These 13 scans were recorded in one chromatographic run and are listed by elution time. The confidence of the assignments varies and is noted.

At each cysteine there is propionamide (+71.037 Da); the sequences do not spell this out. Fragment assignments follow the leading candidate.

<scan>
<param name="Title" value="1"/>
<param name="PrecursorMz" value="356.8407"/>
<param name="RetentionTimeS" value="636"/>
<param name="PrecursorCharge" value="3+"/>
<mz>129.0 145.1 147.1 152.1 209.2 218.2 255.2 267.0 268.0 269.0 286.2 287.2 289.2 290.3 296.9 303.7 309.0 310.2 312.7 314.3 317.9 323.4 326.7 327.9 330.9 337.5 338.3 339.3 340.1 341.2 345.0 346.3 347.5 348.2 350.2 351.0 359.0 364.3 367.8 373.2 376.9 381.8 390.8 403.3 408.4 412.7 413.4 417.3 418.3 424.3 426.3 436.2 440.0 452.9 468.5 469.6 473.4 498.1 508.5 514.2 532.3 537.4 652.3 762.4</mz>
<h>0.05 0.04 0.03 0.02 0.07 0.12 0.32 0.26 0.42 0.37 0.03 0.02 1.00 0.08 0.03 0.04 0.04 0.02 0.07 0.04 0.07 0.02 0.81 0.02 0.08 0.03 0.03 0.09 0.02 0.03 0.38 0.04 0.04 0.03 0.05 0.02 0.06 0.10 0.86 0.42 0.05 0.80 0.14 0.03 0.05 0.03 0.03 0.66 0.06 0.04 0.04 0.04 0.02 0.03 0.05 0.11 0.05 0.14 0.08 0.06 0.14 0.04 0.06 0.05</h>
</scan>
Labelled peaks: no assignments
Candidates, best first: none found

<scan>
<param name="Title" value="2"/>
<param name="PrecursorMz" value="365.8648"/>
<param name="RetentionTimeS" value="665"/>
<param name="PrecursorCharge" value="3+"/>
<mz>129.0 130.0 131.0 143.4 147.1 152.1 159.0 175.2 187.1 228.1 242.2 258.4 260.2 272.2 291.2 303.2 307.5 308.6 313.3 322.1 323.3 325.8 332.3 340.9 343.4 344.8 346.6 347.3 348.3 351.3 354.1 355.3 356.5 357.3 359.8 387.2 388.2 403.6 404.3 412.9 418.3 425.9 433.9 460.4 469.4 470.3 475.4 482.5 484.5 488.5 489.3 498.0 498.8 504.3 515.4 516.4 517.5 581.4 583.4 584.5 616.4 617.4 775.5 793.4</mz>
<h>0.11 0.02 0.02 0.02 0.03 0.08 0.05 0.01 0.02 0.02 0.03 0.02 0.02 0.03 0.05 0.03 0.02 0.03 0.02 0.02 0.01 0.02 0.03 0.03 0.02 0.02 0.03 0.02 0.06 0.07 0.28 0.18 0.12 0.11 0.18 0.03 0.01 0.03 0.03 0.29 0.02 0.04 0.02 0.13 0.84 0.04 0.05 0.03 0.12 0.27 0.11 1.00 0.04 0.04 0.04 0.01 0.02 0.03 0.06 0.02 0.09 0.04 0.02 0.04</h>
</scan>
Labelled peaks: 129.0: y1-H2O, 131.0: a2, 147.1: y1, 159.0: b2, 272.2: b3, 359.8: precursor-H2O(3+), 412.9: y7(2+), 460.4: y8-H2O(2+), 469.4: y8(2+), 475.4: b9(2+), 484.5: y4, 498.0: y9(2+)
Candidates, best first:
- TGINPETVHK	90%
Modified residues: none
Mass error: +0.5 ppm
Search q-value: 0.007
Residues the ladder does not order: N4-E6, T7-H9

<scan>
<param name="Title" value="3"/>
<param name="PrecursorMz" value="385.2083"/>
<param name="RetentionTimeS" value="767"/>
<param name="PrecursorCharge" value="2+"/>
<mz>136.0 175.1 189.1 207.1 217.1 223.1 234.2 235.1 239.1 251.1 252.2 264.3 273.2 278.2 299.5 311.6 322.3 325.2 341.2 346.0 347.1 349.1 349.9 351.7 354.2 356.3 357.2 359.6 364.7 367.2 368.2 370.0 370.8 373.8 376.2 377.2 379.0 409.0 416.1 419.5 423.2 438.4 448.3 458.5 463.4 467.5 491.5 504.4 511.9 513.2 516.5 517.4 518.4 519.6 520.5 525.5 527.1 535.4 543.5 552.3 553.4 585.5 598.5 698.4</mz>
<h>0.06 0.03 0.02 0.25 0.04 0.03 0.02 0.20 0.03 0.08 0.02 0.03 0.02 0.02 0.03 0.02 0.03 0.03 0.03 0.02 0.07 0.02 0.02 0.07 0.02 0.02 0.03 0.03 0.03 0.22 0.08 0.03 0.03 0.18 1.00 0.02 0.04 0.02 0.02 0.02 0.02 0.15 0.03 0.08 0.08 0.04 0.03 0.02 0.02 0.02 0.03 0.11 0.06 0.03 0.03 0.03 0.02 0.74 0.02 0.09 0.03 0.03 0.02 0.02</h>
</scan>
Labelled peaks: no assignments
Candidates, best first: no reliable match

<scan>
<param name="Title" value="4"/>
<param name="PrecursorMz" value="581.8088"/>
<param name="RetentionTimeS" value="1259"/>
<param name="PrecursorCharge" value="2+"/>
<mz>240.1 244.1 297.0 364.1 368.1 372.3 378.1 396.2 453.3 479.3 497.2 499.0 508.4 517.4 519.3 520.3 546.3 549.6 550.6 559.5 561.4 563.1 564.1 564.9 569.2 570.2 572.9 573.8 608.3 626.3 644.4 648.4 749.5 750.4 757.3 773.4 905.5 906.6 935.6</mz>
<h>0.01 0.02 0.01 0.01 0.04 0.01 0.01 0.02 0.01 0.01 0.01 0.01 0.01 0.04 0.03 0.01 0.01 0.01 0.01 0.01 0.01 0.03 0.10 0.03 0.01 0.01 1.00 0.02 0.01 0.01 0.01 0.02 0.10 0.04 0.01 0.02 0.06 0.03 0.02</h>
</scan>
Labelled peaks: 517.4: y9(2+), 519.3: y4, 520.3: y4 isotope, 572.9: precursor-H2O(2+), 648.4: y5, 749.5: y6, 750.4: y6 isotope, 905.5: y8, 906.6: y8 isotope
Candidates, best first:
- EQGVTEFKPK	99%
Modified residues: none
Mass error: +0.1 ppm
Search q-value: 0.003
Residues the ladder does not order: G3-V4, F7-K10

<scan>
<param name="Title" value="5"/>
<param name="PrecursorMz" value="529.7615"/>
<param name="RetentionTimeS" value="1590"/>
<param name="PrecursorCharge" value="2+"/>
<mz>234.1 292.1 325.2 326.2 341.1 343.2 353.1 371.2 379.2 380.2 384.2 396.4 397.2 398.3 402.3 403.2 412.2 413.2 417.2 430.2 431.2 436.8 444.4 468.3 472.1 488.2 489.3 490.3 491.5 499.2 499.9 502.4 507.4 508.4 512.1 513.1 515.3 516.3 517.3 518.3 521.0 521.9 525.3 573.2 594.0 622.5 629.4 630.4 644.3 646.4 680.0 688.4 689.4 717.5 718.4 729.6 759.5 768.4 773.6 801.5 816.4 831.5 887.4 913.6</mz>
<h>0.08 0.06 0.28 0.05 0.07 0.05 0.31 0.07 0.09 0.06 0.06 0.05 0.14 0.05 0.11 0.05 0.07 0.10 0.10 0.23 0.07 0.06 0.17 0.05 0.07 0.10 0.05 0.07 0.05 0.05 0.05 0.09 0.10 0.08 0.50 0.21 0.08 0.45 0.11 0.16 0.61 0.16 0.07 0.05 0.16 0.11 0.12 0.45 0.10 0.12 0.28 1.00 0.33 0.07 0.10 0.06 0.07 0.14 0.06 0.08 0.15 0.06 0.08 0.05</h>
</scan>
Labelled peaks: no assignments
Candidates, best first: unknown

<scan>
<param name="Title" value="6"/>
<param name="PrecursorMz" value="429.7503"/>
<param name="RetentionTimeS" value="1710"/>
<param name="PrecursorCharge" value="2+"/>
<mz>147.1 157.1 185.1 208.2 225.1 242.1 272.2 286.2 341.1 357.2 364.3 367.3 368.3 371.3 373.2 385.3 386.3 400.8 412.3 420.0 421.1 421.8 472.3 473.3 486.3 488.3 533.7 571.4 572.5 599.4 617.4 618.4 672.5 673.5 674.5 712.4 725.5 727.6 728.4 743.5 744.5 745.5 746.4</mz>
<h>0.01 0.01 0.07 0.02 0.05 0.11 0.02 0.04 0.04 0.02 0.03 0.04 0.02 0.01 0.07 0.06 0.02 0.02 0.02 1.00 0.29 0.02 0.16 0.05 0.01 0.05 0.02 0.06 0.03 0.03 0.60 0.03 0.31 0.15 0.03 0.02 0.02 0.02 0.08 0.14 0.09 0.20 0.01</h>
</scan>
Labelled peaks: 225.1: b2-NH3, 242.1: b2, 488.3: y4, 617.4: y5, 618.4: y5 isotope, 712.4: b6, 728.4: y6-NH3, 745.5: y6, 746.4: y6 isotope
Candidates, best first:
- IQEDLIK	95%
Modified residues: none
Mass error: +0.2 ppm
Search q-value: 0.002
Residues the ladder does not order: D4-I6

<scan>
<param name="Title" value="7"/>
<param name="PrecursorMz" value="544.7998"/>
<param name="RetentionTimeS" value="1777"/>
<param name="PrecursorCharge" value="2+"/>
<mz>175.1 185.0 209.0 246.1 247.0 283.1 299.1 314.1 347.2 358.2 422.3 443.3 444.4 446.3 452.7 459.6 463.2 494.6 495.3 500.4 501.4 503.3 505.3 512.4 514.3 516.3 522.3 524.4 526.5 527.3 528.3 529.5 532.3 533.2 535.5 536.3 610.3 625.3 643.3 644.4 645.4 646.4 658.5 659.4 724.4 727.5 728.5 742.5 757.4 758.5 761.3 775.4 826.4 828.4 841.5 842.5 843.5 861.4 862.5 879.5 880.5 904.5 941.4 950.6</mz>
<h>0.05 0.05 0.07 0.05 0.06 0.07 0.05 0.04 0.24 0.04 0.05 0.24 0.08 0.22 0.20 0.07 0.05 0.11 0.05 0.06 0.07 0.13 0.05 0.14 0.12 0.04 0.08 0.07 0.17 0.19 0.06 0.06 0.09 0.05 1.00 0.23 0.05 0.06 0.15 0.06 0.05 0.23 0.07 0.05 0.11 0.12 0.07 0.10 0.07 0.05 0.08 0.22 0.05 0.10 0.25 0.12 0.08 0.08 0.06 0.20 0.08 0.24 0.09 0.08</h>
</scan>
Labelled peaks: no assignments
Candidates, best first: unassigned

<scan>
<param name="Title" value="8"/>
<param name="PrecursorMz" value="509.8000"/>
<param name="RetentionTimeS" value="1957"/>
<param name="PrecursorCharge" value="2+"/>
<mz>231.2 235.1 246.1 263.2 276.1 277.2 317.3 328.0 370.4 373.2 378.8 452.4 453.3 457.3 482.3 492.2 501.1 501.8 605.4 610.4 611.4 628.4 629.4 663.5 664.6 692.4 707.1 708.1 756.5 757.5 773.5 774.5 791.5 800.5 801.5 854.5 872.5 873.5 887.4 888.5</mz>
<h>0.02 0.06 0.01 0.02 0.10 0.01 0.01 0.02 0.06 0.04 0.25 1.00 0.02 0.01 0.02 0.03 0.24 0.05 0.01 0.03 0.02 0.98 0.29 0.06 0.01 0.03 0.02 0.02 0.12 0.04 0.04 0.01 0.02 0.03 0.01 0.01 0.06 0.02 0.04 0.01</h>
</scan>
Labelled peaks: no assignments
Candidates, best first: unidentified

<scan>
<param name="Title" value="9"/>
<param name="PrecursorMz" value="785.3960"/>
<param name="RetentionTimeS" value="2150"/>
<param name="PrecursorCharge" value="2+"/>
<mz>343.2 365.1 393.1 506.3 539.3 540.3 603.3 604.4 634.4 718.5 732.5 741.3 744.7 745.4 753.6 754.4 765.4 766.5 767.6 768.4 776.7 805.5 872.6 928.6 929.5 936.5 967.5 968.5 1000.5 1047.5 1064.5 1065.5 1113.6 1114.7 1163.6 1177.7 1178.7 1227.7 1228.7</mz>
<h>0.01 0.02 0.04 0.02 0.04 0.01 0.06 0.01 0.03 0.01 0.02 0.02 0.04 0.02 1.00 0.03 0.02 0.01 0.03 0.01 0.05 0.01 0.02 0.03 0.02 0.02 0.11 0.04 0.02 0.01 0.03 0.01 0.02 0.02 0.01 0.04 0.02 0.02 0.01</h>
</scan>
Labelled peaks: no assignments
Candidates, best first: none found

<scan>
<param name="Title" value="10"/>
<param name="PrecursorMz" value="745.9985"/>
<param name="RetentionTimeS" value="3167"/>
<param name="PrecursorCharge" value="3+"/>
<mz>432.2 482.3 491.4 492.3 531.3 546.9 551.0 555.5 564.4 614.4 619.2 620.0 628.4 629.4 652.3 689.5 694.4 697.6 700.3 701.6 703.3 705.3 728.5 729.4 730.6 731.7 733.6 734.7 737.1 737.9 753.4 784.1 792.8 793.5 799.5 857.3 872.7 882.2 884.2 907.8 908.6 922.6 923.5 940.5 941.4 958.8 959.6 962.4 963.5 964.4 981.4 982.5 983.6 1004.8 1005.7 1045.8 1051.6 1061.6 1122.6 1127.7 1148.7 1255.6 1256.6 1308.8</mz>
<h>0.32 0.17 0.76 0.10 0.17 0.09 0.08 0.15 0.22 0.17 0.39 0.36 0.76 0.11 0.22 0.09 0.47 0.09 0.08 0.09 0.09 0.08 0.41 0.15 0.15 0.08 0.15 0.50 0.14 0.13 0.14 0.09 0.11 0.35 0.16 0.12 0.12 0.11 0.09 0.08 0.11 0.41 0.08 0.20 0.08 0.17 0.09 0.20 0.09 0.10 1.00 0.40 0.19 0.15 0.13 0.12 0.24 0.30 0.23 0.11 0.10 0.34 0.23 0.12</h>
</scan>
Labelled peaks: 491.4: y9(2+), 555.5: y10(2+) or b9-H2O(2+), 564.4: b9(2+), 619.2: b10-H2O(2+), 628.4: b10(2+), 652.3: y6, 753.4: y7, 784.1: b13-H2O(2+), 792.8: b13(2+), 884.2: y8, 922.6: y15(2+), 962.4: b8-H2O, 963.5: b8-H2O isotope, 981.4: y9, 982.5: y9 isotope, 1127.7: b9, 1255.6: b10
Candidates, best first:
- GATYYTHWFQPMTGM[Oxidation]TAEK	85%
Modified residues: oxidation on M15
Mass error: -1.3 ppm
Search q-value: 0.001
Residues the ladder does not order: G1-Y4, Y5-F9, G14-K19

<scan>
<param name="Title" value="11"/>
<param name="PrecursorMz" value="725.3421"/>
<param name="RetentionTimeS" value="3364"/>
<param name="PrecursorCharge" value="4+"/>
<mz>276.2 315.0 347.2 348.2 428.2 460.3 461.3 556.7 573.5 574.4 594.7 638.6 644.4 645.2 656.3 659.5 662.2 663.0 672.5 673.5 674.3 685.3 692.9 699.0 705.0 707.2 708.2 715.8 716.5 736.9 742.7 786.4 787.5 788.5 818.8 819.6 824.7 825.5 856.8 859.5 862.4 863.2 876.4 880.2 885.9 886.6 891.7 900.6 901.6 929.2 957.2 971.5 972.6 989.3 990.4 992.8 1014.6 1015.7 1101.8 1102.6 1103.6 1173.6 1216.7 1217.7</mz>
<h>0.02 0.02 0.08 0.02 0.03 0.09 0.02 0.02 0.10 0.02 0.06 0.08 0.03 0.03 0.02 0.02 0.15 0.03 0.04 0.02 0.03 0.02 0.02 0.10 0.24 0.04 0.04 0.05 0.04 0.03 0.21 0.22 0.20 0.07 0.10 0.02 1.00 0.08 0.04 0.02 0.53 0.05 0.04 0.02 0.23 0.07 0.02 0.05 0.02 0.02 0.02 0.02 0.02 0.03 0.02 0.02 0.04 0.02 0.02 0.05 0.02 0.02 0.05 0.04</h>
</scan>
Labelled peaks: 276.2: y2, 315.0: b4, 428.2: b5, 460.3: y4-NH3, 461.3: y4-NH3 isotope, 662.2: y19(3+), 674.3: b7, 699.0: y20-H2O(3+) or y20-NH3(3+), 705.0: y20(3+), 742.7: y21(3+), 786.4: y22(3+), 818.8: y23-H2O(3+) or y23-NH3(3+), 824.7: y23(3+), 825.5: y16-H2O(2+), 862.4: y24(3+), 885.9: y25(3+)
Candidates, best first:
- GGEALDMLQAMNTGHDGSLTTIHANSTR	90%
Modified residues: none
Mass error: -0.1 ppm
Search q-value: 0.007
Residues the ladder does not order: G1-E3, A10-S26, T27-R28

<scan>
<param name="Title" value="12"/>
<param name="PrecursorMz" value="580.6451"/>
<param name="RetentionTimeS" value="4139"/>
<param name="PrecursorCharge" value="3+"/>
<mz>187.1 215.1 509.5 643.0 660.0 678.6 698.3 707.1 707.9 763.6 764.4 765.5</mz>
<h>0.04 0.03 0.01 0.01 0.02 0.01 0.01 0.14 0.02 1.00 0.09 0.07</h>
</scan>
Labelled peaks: 187.1: a2, 215.1: b2, 707.1: y13(2+), 763.6: y14(2+)
Candidates, best first:
- TILGAFLFSGEDVDKK	90%
Modified residues: none
Mass error: -0.4 ppm
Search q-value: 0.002
Residues the ladder does not order: T1-I2, G4-K16

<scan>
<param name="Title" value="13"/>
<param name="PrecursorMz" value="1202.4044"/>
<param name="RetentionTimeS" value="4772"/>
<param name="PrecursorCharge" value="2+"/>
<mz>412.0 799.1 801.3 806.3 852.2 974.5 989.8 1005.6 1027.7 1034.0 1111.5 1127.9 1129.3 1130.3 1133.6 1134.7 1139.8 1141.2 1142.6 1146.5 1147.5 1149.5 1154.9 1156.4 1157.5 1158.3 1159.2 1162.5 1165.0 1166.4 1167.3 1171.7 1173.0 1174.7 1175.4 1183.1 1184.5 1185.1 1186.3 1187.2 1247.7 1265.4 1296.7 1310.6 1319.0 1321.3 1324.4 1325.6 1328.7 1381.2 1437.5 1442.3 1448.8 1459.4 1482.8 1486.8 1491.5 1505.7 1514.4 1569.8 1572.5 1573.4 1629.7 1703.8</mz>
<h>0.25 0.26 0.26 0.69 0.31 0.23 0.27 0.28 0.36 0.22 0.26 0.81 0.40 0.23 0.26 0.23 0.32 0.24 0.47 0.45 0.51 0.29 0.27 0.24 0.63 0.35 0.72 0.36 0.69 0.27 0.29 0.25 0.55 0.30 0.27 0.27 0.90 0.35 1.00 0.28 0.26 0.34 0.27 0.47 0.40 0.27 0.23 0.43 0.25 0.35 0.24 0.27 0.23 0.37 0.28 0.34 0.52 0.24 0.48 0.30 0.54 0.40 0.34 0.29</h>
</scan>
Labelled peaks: no assignments
Candidates, best first: none found

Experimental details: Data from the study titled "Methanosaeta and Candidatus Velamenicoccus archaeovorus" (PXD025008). Digestion: trypsin. Which instrument and fragmentation? LTQ Orbitrap Velos and CID. Fragments were measured at unit resolution, so match them within 0.5 m/z.